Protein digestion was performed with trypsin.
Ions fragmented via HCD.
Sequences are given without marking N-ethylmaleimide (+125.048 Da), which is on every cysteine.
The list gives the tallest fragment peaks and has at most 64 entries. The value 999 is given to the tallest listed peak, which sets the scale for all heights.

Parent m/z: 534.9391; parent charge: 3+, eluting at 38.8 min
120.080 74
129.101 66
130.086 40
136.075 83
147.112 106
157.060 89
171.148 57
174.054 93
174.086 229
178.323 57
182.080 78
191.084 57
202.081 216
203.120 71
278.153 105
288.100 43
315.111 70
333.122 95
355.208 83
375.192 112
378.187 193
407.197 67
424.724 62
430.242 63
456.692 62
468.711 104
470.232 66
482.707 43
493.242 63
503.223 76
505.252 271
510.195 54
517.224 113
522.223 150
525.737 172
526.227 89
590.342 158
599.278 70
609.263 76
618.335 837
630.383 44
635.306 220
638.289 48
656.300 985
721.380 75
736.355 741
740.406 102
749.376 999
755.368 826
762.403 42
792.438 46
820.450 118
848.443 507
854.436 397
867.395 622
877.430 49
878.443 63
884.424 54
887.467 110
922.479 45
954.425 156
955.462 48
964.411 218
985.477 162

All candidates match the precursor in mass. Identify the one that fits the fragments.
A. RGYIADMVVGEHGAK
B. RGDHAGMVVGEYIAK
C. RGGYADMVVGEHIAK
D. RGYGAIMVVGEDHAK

RGYGAIMVVGEDHAK, option D.

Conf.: 0.99
Interpreted peaks:
- y1-H2O, 129.101
- y1-NH3, 130.086
- Y immonium, 136.075
- y1, 147.112
- y3, 355.208
- b7²⁺, 375.192
- y7²⁺, 378.187
- b8²⁺, 424.724
- y4, 470.232
- y9²⁺, 493.242
- b5, 505.252
- a6, 590.342
- y5, 599.278
- b6, 618.335
- y6-H2O, 638.289
- y6, 656.300
- a7, 721.380
- b7, 749.376
- y7, 755.368
- a8, 820.450
- b8, 848.443
- y8, 854.436
- y9, 985.477